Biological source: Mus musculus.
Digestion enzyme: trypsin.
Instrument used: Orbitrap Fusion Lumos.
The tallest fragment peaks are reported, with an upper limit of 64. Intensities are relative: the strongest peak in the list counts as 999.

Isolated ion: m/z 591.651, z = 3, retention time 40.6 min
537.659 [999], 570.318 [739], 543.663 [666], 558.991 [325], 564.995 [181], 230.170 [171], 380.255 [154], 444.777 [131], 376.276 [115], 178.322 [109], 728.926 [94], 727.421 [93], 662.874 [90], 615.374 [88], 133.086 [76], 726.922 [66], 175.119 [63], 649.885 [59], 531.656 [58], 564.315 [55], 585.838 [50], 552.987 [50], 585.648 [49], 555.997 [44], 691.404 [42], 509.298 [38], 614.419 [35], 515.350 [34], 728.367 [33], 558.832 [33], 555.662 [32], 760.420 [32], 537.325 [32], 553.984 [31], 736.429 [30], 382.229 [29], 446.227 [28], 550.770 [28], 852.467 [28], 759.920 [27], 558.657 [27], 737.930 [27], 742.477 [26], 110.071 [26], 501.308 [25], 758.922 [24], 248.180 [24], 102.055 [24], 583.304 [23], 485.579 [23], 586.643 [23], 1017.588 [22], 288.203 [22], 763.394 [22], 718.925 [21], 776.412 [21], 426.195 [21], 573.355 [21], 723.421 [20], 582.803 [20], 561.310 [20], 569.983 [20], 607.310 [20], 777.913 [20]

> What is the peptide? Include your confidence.
* [TMT6plex]-M[Oxidation]S[Phospho]LVEEGAVK[TMT6plex]R (confident)

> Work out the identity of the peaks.
imm(E) = 102.055, y1 = 175.119, tag ion = 230.170, y5++ = 380.255, y6++ = 444.777, b2-H3PO4 = 446.227, y7++ = 509.298, y2-NH3 = 515.350, y8++ = 558.832, parent-H3PO4+++ = 558.991, parent-CH4SO+++ = 570.318, parent-H2O+++ = 585.648, y3-NH3 = 614.419, y9++ = 615.374, y10-H3PO4++ = 649.885, y5-NH3 = 742.477, y7 = 1017.588

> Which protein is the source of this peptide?
Glycogen phosphorylase, muscle form (Pygm, Q9WUB3), residues 429 to 439 (shared; other genes: 1).

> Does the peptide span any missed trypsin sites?
No cut occurred after K10, so the count is 1.

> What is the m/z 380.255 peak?
The peak at m/z 380.255 is assigned to y5++, which represents the last 5 residues (GAVKR), charge 2+.

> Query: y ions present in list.
y1, y5, y6, y7, y8 and y9.